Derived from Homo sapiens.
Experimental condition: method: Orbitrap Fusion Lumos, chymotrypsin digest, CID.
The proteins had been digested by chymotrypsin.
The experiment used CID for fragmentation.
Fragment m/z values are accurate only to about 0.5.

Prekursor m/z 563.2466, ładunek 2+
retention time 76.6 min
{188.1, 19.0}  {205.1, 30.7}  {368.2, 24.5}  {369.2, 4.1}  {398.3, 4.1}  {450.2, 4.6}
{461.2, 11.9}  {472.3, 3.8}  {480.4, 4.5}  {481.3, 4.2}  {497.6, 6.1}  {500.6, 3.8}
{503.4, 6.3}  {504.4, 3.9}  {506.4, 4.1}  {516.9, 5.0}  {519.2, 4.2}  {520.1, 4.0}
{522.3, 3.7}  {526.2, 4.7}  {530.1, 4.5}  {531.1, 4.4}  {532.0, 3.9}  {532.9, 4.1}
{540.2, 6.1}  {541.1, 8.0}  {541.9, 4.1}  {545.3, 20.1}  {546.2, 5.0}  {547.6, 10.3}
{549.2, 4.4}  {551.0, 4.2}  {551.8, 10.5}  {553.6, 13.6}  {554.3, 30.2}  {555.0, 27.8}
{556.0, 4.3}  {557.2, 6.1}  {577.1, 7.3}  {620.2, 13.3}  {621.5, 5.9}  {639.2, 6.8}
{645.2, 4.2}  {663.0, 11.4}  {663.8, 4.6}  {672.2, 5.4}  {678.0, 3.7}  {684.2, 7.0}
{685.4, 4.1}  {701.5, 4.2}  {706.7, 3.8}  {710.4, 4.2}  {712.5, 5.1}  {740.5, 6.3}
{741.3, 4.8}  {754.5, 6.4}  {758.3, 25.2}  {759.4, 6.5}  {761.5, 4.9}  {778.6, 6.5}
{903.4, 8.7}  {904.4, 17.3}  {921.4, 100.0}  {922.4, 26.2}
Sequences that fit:
* QETGDNLYW (prob. 99%)
Mods: none; Theoretical neutral mass: 1124.4775 Da; Share of listed intensity explained: 46%; Cleavages seen: 4 of 8; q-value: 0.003; Observed mass: 1124.479 Da; Residues the ladder does not order: Q1-G4, D5-N6
Identified fragments:
{188.1, 19.0}[unassigned]  {205.1, 30.7}[y(1)]  {368.2, 24.5}[y(2)]  {369.2, 4.1}[y(2) 13C]  {398.3, 4.1}[b(4)-H2O]  {450.2, 4.6}[unassigned]
{461.2, 11.9}[unassigned]  {472.3, 3.8}[unassigned]  {480.4, 4.5}[unassigned]  {481.3, 4.2}[unassigned]  {497.6, 6.1}[unassigned]  {500.6, 3.8}[unassigned]
{503.4, 6.3}[unassigned]  {504.4, 3.9}[unassigned]  {506.4, 4.1}[unassigned]  {516.9, 5.0}[unassigned]  {519.2, 4.2}[unassigned]  {520.1, 4.0}[unassigned]
{522.3, 3.7}[unassigned]  {526.2, 4.7}[unassigned]  {530.1, 4.5}[unassigned]  {531.1, 4.4}[unassigned]  {532.0, 3.9}[unassigned]  {532.9, 4.1}[unassigned]
{540.2, 6.1}[unassigned]  {541.1, 8.0}[unassigned]  {541.9, 4.1}[unassigned]  {545.3, 20.1}[unassigned]  {546.2, 5.0}[unassigned]  {547.6, 10.3}[unassigned]
{549.2, 4.4}[unassigned]  {551.0, 4.2}[unassigned]  {551.8, 10.5}[unassigned]  {553.6, 13.6}[unassigned]  {554.3, 30.2}[parent-H2O 2+]  {555.0, 27.8}[unassigned]
{556.0, 4.3}[unassigned]  {557.2, 6.1}[unassigned]  {577.1, 7.3}[unassigned]  {620.2, 13.3}[unassigned]  {621.5, 5.9}[unassigned]  {639.2, 6.8}[unassigned]
{645.2, 4.2}[b(6)]  {663.0, 11.4}[unassigned]  {663.8, 4.6}[unassigned]  {672.2, 5.4}[unassigned]  {678.0, 3.7}[unassigned]  {684.2, 7.0}[unassigned]
{685.4, 4.1}[unassigned]  {701.5, 4.2}[unassigned]  {706.7, 3.8}[unassigned]  {710.4, 4.2}[y(5)]  {712.5, 5.1}[unassigned]  {740.5, 6.3}[b(7)-H2O]
{741.3, 4.8}[unassigned]  {754.5, 6.4}[unassigned]  {758.3, 25.2}[b(7)]  {759.4, 6.5}[b(7) 13C]  {761.5, 4.9}[unassigned]  {778.6, 6.5}[unassigned]
{903.4, 8.7}[b(8)-H2O]  {904.4, 17.3}[b(8)-NH3]  {921.4, 100.0}[b(8)]  {922.4, 26.2}[b(8) 13C]